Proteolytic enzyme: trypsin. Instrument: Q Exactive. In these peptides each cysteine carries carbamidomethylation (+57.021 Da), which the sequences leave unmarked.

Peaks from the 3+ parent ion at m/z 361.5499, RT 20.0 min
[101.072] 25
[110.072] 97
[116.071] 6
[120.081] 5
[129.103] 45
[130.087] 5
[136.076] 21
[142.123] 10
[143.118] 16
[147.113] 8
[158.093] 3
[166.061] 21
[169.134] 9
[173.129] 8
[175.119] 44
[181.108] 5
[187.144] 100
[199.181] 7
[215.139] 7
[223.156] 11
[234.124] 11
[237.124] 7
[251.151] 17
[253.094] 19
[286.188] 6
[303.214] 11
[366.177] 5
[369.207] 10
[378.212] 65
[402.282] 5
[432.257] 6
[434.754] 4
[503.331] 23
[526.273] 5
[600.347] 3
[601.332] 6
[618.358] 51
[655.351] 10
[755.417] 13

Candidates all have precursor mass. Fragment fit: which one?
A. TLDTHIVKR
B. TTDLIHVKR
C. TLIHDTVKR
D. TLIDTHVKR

C. In terms of matched b and y ions, the counts are 5 for A, 3 for B, 9 for C and 7 for D.

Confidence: 99%
Annotated peaks: 187.144 = a2, 110.072 = H immonium, 378.212 = y6^2, 618.358 = y5, 175.119 = y1, 503.331 = y4, 253.094 = int HD, 251.151 = int IH, 755.417 = y6, 303.214 = y2, 223.156 = int IH-CO, 369.207 = y6-H2O^2, 215.139 = b2, 286.188 = y2-NH3, 601.332 = y5-NH3, 366.177 = int IHD, 402.282 = y3, 434.754 = y7^2, 158.093 = y1-NH3, 600.347 = y5-H2O